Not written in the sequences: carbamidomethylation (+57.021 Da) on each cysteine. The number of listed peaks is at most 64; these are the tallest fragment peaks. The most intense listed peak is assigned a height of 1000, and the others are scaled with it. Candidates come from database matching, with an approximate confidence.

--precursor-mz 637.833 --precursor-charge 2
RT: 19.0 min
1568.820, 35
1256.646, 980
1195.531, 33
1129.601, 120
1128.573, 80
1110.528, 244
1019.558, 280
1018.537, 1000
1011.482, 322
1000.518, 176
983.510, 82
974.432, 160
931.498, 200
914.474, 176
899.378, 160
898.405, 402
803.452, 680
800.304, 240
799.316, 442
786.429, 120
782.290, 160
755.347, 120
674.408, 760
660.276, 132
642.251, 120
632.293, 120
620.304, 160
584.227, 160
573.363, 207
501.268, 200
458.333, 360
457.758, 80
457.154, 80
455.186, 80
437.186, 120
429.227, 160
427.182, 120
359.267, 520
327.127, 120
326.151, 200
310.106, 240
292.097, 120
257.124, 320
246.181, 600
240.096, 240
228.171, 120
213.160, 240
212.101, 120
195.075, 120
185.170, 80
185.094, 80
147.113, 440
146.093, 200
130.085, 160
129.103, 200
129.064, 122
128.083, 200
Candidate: QQSQETDVIVK
P(correct): 99%
Modified residues: none
Bonds covered: 9 of 10
Protein: Vicilin-like (LOC101505411, A0A1S2XQ88)
Residues the ladder does not order: none
Ions assigned: 129.103 is y1-H2O, 130.085 is y1-NH3, 147.113 is y1, 213.160 is internal VI, 228.171 is y2-H2O, 240.096 is b2-NH3, 246.181 is y2, 257.124 is b2, 326.151 is b3-H2O, 327.127 is b3-NH3, 359.267 is y3, 455.186 is b4-NH3, 458.333 is y4, 501.268 is y9-NH3++, 573.363 is y5, 584.227 is b5-NH3, 674.408 is y6, 786.429 is y7-NH3, 799.316 is b7-H2O, 800.304 is b7-NH3, 803.452 is y7, 898.405 is b8-H2O, 899.378 is b8-NH3, 914.474 is y8-NH3, 931.498 is y8, 1000.518 is y9-H2O, 1011.482 is b9-H2O, 1018.537 is y9, 1110.528 is b10-H2O, 1128.573 is b10

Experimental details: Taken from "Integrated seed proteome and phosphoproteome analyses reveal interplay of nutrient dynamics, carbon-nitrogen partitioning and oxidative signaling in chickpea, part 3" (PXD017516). Source organism: Cicer arietinum. The sample: material: seed; extract: TiO2 phosphopeptide enrichment. Digestion: trypsin. Note that the instrument was TripleTOF 6600.